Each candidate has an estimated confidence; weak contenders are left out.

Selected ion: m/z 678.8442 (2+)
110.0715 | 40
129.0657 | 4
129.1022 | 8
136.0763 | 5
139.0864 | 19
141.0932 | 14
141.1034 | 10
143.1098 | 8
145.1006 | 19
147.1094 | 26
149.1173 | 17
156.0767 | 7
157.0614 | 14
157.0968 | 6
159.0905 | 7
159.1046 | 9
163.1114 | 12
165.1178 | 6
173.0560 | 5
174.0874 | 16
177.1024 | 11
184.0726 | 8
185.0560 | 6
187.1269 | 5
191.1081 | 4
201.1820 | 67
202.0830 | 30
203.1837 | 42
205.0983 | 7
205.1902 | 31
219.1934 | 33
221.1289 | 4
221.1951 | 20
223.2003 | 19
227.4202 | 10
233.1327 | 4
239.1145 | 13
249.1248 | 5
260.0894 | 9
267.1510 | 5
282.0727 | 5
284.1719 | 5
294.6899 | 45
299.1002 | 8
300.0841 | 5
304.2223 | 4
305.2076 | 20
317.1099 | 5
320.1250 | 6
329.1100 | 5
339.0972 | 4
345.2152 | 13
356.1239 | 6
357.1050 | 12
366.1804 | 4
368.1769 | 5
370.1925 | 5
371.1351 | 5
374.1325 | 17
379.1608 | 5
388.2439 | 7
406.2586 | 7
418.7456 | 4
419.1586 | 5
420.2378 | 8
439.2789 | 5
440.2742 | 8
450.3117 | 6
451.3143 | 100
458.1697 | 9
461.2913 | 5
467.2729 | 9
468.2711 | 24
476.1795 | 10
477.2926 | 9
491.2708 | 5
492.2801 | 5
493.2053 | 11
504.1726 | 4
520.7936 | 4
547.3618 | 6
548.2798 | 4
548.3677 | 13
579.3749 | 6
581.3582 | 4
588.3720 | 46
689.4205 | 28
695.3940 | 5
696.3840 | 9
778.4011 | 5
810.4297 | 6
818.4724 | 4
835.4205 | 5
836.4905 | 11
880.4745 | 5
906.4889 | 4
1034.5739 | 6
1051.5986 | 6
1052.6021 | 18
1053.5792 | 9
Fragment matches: {"y1 +K(+304.21)": 451.3143, "y2 +H": 588.3720, "y3 +T": 689.4205, "y4 +F": 836.4905, "y4++": 418.7456, "y5++ +F": 492.2801, "y6++ +G": 520.7936, "b2 +NS": 202.0830, "b3 +D": 317.1099, "b4 +G": 374.1325, "y4-H2O": 818.4724, "b2-H2O": 184.0726, "b2-NH3": 185.0560, "b3-H2O": 299.1002, "b3-NH3": 300.0841, "b4-H2O": 356.1239, "b4-NH3": 357.1050, "b5-NH3": 504.1726, "a2": 174.0874, "internal DGF": 320.1250, "H immonium": 110.0715}
Leading candidate: NSDGFFTHK(+304.21) - high, 99%
PTMs: an iTRAQ 8-plex tag on K9
Elemental formula: C54[13C]7H89N16[15N]O18
Error: -2.8 ppm
Explained intensity: 30%
Measured neutral mass: 1355.674 Da
Residues whose order the peaks leave open: N1-S2

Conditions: Origin (species): Capra hircus. Peptides were produced with trypsin as the protease. The spectra were recorded on Q Exactive HF.